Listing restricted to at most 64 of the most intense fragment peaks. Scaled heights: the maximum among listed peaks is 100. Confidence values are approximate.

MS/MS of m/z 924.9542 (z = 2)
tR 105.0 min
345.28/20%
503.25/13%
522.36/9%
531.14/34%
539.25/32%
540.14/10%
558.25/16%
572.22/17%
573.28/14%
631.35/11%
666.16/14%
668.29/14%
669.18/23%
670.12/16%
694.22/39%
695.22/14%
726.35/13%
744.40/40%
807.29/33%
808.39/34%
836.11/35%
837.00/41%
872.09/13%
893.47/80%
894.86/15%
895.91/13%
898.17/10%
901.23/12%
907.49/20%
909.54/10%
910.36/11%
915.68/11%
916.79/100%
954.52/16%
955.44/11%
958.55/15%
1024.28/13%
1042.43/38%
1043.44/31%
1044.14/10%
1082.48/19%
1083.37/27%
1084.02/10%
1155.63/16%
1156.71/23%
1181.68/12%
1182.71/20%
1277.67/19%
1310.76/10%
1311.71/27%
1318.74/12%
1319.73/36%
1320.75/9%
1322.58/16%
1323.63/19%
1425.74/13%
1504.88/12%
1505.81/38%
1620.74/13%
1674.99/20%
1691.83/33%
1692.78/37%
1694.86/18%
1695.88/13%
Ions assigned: y4 539.25; y5 668.29; y8 1042.43; y9 1155.63; y10 1318.74; y12 1504.88; b1 345.28; b3 531.14; b4 694.22; b5 807.29; b6 954.52; b7 1082.48; b8 1181.68; b9 1310.76; a3 503.25; a4 666.16; prec-NH3++ 916.79; y4 13C 540.14; b4 13C 695.22; b6 13C 955.44; y8 13C 1043.44
Shortlist:
1) (tmt)-DGEYIFQVENSYR - 99%
Elemental formula: C80[13C]4H122N19[15N]O27
Calculated mass: 1847.8893 Da
Backbone bonds with an ion: 8 of 12
Protein's organism: Paratrimastix pyriformis
Measured neutral mass: 1847.894 Da
Residues whose order the peaks leave open: G2-E3, N10-R13

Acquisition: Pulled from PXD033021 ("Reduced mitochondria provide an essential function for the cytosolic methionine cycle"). The sample was obtained from Paratrimastix pyriformis. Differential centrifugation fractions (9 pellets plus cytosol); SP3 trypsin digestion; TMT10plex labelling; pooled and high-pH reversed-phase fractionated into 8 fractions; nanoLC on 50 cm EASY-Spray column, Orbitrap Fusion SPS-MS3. Conditions of this sample: material: cells; tmt channels: differential centrifugation subcellular fractions (LOPIT). The protein sample was treated with trypsin for digestion. Fragmentation was carried out by CID, with Orbitrap Fusion as the instrument. Fragment masses are of low resolution, good to about 0.5 m/z.